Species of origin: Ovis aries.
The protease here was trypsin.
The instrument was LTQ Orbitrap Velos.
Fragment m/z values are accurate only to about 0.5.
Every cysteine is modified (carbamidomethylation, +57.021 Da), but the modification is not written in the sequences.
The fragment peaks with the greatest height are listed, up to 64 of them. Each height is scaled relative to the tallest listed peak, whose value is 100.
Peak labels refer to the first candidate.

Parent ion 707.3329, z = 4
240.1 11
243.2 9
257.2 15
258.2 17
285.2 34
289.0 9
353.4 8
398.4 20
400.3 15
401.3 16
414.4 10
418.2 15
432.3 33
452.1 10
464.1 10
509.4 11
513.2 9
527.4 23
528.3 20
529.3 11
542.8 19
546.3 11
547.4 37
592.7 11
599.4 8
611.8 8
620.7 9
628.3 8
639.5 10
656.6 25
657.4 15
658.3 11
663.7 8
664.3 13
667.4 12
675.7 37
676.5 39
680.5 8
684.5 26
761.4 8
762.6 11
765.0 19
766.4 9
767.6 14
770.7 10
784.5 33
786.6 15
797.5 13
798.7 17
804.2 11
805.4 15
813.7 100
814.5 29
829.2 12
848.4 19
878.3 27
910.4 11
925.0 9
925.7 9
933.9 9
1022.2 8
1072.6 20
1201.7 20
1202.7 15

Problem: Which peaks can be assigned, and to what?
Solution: {"y(4)": 432.3, "y(5) +D": 547.4, "y(6) +H": 684.5, "y(7) +I": 797.5, "y(8) +K": 925.7, "y(13)^2": 765.0, "y(14)^2 +P": 813.7, "y(15)^2 +E": 878.3, "y(17)^2 +CQ": 1022.2, "b(3) +VGQ": 285.2, "b(4) +L": 398.4, "b(5) +E": 527.4, "b(6) +E": 656.6, "b(7) +Q": 784.5, "b(10) +CQE": 1201.7, "y(6)-17": 667.4, "b(5)-18": 509.4, "a(3)": 257.2, "b(10) M+1": 1202.7}

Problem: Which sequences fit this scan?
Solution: VGQLEEQCQEPCQDTVKIHDVTGR
Est. probability: 99%

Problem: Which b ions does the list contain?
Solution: b3, b4, b5, b6, b7 and b10.

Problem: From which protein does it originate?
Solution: Fibrinogen gamma chain (JEQ12_007052, A0A835ZR75), residues 202 to 225 (not unique: other genes encoding it, 1).